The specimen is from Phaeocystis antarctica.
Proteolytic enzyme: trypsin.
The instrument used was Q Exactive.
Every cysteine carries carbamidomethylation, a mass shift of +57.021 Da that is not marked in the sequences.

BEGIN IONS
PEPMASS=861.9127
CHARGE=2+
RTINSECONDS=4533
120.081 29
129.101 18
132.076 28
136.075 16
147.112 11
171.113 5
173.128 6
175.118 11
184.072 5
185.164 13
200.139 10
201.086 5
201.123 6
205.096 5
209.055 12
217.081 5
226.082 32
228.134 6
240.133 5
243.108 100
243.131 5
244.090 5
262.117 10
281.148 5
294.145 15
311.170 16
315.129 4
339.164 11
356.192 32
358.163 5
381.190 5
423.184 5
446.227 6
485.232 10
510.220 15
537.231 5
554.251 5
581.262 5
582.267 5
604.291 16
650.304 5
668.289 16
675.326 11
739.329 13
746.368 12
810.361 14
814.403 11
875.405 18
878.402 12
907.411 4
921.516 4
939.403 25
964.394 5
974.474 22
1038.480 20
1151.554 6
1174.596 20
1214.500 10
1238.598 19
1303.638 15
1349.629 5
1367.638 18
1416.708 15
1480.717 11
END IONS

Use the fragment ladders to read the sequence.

For precursor m/z 861.9127 and charge 2+: neutral mass 1721.811 Da.

y ions, from the C-terminus, starting at water plus a proton (19.018):
y1 147.112: +128.094 = K
y2 294.145: +147.033 = M(+15.99)
y3 423.184: +129.039 = E
y4 510.220: +87.036 = S
y5 581.262: +71.042 = A
y6 668.289: +87.027 = S
y7 739.329: +71.040 = A
y8 810.361: +71.032 = A
y9 939.403: +129.042 = E
y10 1038.480: +99.077 = V
y11 1151.554: +113.074 = L/I
y12 1238.598: +87.044 = S
y13 1367.638: +129.040 = E
y14 1480.717: +113.079 = L/I
Last y ion to MH+: 242.10 = a gap that could be N + Q

Series: b; read from: N-terminus; start: a proton (1.007):
b2 243.108: +242.101 = a gap that could be N + Q
b3 356.192: +113.084 = L/I
b4 485.232: +129.040 = E

That gives [242.101 Da]LESLVEAASASEM(ox)K; these steps do not settle the rest. L is written for L/I.

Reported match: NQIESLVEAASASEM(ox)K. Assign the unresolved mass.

The gap of 242.101 is NQ, calculated 242.102.
Calculated mass 1721.814 Da; observed 1721.811 Da.

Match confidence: secure
Peak annotations: y(1) = 147.112 | y(2) = 294.145 | y(3) = 423.184 | y(4) = 510.220 | y(5) = 581.262 | y(6) = 668.289 | y(7) = 739.329 | y(8) = 810.361 | y(9) = 939.403 | y(10) = 1038.480 | y(11) = 1151.554 | y(12) = 1238.598 | y(13) = 1367.638 | y(14) = 1480.717 | b(2) = 243.108 | b(3) = 356.192 | b(4) = 485.232 | y(1)-H2O = 129.101 | y(6)-CH4SO = 604.291 | y(8)-CH4SO = 746.368 | y(9)-CH4SO = 875.405 | y(10)-CH4SO = 974.474 | y(12)-CH4SO = 1174.596 | y(13)-CH4SO = 1303.638 | y(13)-H2O = 1349.629 | y(13)-H2O++ = 675.326 | y(14)-CH4SO = 1416.708 | b(2)-NH3 = 226.082 | b(3)-NH3 = 339.164 | b(5)-H2O = 554.251 | int(SL-CO) = 173.128 | int(EA) = 201.086 | int(SL) = 201.123 | int(ES) = 217.081 | int(IE) = 243.131